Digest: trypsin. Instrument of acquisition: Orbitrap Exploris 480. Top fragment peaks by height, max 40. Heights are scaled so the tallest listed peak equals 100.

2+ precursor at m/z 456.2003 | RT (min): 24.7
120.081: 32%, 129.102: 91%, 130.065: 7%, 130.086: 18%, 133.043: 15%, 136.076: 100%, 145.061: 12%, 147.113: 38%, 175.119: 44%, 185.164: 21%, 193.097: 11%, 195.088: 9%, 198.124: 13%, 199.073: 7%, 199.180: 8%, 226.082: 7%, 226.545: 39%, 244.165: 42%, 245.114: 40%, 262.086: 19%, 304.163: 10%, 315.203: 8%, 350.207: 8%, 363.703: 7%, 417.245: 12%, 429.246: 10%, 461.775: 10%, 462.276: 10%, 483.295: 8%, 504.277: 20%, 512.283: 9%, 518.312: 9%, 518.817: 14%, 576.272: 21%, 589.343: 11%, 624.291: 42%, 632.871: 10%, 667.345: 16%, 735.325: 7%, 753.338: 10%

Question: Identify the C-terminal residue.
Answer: Lysine, written K.

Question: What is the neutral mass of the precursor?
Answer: By the relation M = (m/z − 1.00728) × 2, M is 910.386 Da.

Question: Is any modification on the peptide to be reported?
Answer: The answer is yes: oxidation on M4.

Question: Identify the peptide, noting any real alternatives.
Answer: DGYM(ox)NAPK (0.99)

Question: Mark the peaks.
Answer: 129.102: y1-H2O, 130.086: y1-NH3, 136.076: immonium Y, 145.061: a2, 147.113: y1, 244.165: y2, 315.203: y3, 429.246: y4, 512.283: y5-CH4SO

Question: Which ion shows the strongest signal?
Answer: The signal at m/z 136.076 corresponds to immonium Y, namely the immonium ion of tyrosine.

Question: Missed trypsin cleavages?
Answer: Missed cleavages: none.

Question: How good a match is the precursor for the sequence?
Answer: The computed m/z is 456.2000; the error is therefore +0.6 ppm.